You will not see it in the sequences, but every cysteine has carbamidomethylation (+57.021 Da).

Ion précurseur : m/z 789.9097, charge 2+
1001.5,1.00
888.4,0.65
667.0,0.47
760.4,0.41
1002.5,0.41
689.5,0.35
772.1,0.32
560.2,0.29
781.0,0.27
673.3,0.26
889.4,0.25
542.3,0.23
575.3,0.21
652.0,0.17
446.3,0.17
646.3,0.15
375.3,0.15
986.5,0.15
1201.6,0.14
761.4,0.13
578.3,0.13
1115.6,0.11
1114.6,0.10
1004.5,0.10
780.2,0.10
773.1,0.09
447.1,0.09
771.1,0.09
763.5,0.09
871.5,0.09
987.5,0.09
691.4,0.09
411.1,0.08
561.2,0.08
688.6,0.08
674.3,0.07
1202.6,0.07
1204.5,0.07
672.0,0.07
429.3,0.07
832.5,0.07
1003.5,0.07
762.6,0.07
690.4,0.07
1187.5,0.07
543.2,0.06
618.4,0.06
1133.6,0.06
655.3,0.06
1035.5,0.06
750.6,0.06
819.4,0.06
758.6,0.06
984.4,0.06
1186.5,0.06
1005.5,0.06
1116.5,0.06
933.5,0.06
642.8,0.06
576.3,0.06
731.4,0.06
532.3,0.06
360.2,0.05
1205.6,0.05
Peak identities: 375.3 y3, 446.3 y4, 575.3 y5, 646.3 y6, 760.4 y7, 888.4 y8, 1001.5 y9, 1114.6 y10, 1201.6 y11, 652.0 y12²⁺, 578.3 b5, 691.4 b6, 819.4 b7, 933.5 b8, 1004.5 b9, 1133.6 b10, 1204.5 b11, 429.3 y4-NH3, 984.4 y9-NH3, 360.2 b3-H2O, 560.2 b5-H2O, 673.3 b6-H2O, 986.5 b9-H2O, 1115.6 b10-H2O, 1186.5 b11-H2O, 1187.5 b11-NH3, 781.0 prec-H2O²⁺, 576.3 y5 iso1, 761.4 y7 iso1, 889.4 y8 iso1, 1002.5 y9 iso1, 1005.5 b9 iso1, 1202.6 y11 iso1, 1205.6 b11 iso1
Putative IDs:
#1 EFTSIIQNAEASLR (prob. 0.99)
Modified residues: none
Molecular formula: C68H111N19O24
Calculated monoisotopic mass: 1577.8049 Da
Share of listed intensity explained: 65%
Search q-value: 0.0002
Protein: phosphoserine transaminase (KP509_36G002500, A0A8T2Q984)
Position in protein: 118-131
Neutral mass: 1577.805 Da
Residues whose order the peaks leave open: E1-F2, S12-R14

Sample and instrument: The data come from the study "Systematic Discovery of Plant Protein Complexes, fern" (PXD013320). The sample under study is from Ceratopteris richardii. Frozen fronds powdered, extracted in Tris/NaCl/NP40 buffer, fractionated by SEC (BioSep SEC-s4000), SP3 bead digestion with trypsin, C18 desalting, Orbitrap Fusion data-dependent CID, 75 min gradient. Sample conditions: run type: fraction series; material: frond extract; extract: native extract, size exclusion chromatography. Enzyme: trypsin. What were the spectra measured on? Orbitrap Fusion. Fragment m/z values are accurate only to about 0.5.